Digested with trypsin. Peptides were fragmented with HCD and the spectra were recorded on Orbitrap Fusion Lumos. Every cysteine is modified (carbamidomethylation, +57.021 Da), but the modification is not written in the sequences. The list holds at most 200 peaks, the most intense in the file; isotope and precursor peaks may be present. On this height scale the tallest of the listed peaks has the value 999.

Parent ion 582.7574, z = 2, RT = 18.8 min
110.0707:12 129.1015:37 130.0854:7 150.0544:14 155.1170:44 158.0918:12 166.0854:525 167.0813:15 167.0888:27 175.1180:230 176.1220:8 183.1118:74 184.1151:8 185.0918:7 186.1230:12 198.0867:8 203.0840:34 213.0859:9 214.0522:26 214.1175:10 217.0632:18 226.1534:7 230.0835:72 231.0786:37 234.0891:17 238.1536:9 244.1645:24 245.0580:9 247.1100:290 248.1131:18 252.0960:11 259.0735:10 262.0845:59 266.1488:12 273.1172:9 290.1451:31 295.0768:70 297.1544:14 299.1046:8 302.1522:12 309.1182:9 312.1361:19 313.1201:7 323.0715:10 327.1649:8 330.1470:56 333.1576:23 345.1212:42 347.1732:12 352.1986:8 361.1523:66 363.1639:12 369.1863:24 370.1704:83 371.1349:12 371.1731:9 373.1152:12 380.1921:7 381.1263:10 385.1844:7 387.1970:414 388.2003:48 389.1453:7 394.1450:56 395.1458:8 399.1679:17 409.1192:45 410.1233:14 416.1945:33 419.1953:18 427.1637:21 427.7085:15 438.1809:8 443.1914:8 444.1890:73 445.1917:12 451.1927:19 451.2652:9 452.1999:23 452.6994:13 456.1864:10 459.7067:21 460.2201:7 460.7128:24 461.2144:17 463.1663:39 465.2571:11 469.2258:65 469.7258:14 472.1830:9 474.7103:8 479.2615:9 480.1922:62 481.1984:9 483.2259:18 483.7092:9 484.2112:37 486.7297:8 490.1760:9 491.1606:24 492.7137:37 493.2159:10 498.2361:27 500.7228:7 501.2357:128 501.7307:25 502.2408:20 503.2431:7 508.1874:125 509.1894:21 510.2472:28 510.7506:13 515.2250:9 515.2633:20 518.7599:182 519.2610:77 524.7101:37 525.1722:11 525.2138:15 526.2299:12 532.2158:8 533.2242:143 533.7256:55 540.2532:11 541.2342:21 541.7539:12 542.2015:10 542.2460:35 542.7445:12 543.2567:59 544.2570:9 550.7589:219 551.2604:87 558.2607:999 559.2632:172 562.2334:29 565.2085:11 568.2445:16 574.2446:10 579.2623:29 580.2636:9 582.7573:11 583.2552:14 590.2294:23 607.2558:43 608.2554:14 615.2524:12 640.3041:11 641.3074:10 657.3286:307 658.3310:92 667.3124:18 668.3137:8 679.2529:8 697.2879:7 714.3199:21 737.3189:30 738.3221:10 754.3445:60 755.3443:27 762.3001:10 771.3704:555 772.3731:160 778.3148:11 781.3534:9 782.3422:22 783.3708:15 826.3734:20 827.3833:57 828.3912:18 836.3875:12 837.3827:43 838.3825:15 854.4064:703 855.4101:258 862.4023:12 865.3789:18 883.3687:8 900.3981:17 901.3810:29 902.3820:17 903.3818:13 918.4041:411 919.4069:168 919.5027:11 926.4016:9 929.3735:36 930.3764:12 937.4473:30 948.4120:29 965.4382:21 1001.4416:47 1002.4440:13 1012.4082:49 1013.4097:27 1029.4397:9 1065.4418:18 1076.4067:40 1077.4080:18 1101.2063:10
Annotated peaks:
558.2607 y(5)
854.4064 y(8)-CH4SO
771.3704 y(7)
387.1970 y(3)
918.4041 y(8)
657.3286 y(6)
247.1100 b(2)
855.4101 y(8)-CH4SO isotope
175.1180 y(1)
550.7589 prec-CH4SO++
559.2632 y(5) isotope
919.4069 y(8) isotope
772.3731 y(7) isotope
533.2242 y(9)++
501.2357 y(4)
508.1874 b(4)
658.3310 y(6) isotope
551.2604 prec-CH4SO++ isotope
370.1704 y(3)-NH3
183.1118 b(2)-CH4SO
444.1890 b(4)-CH4SO
295.0768 int(M(+15.99)M(+15.99))
361.1523 int(M(+15.99)NV)
480.1922 a(4)
754.3445 y(7)-NH3
262.0845 int(M(+15.99)N)
543.2567 b(5)-CH4SO
394.1450 b(3)
330.1470 b(3)-CH4SO
533.7256 y(9)++ isotope
388.2003 y(3) isotope
1001.4416 y(9)-CH4SO
409.1192 int(M(+15.99)M(+15.99)N)
607.2558 b(5)
524.7101 y(9)-NH3++
484.2112 y(4)-NH3
290.1451 y(2)
579.2623 a(5)
901.3810 y(8)-NH3
755.3443 y(7)-NH3 isotope
369.1863 y(3)-H2O
491.1606 b(4)-NH3
590.2294 b(5)-NH3
541.2342 y(5)-NH3
509.1894 b(4) isotope
459.7067 y(8)++
714.3199 b(7)-CH4SO
502.2408 y(4) isotope
451.1927 y(8)-NH3++
483.2259 y(4)-H2O
248.1131 b(2) isotope
1065.4418 y(9)
902.3820 y(8)-NH3 isotope
900.3981 y(8)-H2O
234.0891 int(M(+15.99)N-CO)
525.2138 y(9)-NH3++ isotope
427.7085 y(8)-CH4SO++
583.2552 prec++ isotope
410.1233 int(M(+15.99)M(+15.99)N) isotope
608.2554 b(5) isotope
903.3818 y(8)-NH3 2nd isotope
1002.4440 y(9)-CH4SO isotope
186.1230 int(NV-CO)
158.0918 y(1)-NH3
445.1917 b(4)-CH4SO isotope
540.2532 y(5)-H2O
582.7573 prec++
778.3148 b(7)
640.3041 y(6)-NH3
574.2446 prec-NH3++
214.1175 int(NV)
481.1984 a(4) isotope
544.2570 b(5)-CH4SO isotope
490.1760 b(4)-H2O
371.1731 y(3)-NH3 isotope
213.0859 int(PD)
273.1172 y(2)-NH3
580.2636 a(5) isotope
926.4016 b(9)-CH4SO
176.1220 y(1) isotope
395.1458 b(3) isotope
184.1151 b(2)-CH4SO isotope
385.1844 int(NVGN)
185.0918 int(PD-CO)
503.2431 y(4) 2nd isotope
Possible sequences:
1. VM(+15.99)M(+15.99)NVGNPDR (0.99)
Precursor error: -5.2 ppm
Matched intensity: 72%
Backbone bonds with an ion: 9 of 9
Neutral mass: 1163.500 Da
Order not shown by the fragments: none